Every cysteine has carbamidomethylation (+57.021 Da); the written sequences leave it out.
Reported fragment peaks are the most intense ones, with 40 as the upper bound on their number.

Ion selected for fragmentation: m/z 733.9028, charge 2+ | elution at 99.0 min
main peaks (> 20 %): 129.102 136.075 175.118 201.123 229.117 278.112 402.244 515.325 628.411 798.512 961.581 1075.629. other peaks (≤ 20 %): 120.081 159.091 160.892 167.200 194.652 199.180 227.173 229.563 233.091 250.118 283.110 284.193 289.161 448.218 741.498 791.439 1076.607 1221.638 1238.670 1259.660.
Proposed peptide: DIYNYGLIILNR - near certain, 99%
Explained intensity: 83%; Cleavages seen: 10 of 11; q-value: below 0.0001; Protein: mRNA-decapping enzyme subunit 1 (DCP1, Q12517); Position in protein: 136-147; Species: Saccharomyces cerevisiae; Neutral mass: 1465.791 Da; Stretches of unproven order: D1-I2
Peaks accounted for:
m/z 136.075: imm Y
m/z 175.118: y1
m/z 199.180: int LI-CO
m/z 201.123: a2
m/z 227.173: int LI
m/z 229.117: b2
m/z 250.118: int YN-CO
m/z 278.112: int YN
m/z 284.193: int GLI
m/z 289.161: y2
m/z 402.244: y3
m/z 448.218: int NYGL
m/z 515.325: y4
m/z 628.411: y5
m/z 741.498: y6
m/z 798.512: y7
m/z 961.581: y8
m/z 1075.629: y9
m/z 1238.670: y10

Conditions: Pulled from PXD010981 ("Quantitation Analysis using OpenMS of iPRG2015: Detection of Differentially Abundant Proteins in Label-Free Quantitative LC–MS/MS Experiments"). Organism(s): Saccharomyces cerevisiae. Recorded for this sample: strain: S288c (ATCC 204508); material: tryptic digest of whole cells with spiked-in protein digests; spike-in mixture: sample 1. The enzyme used for digestion was trypsin. The mass spectrometer used was Q Exactive, with HCD as the fragmentation method.